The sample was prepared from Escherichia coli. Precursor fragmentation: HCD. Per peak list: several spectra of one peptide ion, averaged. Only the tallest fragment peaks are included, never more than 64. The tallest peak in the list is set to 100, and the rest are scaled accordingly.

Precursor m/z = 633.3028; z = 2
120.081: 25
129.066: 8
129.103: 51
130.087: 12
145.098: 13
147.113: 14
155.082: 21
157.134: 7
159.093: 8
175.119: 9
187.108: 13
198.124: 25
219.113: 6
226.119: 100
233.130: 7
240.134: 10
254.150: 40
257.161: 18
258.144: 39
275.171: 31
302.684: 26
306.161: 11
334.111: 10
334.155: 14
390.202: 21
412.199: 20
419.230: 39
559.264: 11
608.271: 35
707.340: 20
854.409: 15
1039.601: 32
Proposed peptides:
1. PQWFVSMDQK (0.99)
Chemical formula: C58H84N14O16S; Theoretical neutral mass: 1264.5910 Da; From protein: Isoleucine--tRNA ligase (ileS, P00956); Organism: Escherichia coli
Annotated peaks:
120.081: 25 immonium F
129.066: 8 n/a
129.103: 51 y1-H2O
130.087: 12 y1-NH3
145.098: 13 n/a
147.113: 14 y1
155.082: 21 n/a
157.134: 7 n/a
159.093: 8 immonium W
175.119: 9 n/a
187.108: 13 int(VS)
198.124: 25 a2
219.113: 6 n/a
226.119: 100 b2
233.130: 7 n/a
240.134: 10 n/a
254.150: 40 n/a
257.161: 18 y2-H2O
258.144: 39 y2-NH3
275.171: 31 y2
302.684: 26 n/a
306.161: 11 int(WF-CO)
334.111: 10 int(SMD)
334.155: 14 int(WF)
390.202: 21 y3
412.199: 20 b3
419.230: 39 n/a
559.264: 11 b4
608.271: 35 y5
707.340: 20 y6
854.409: 15 y7
1039.601: 32 n/a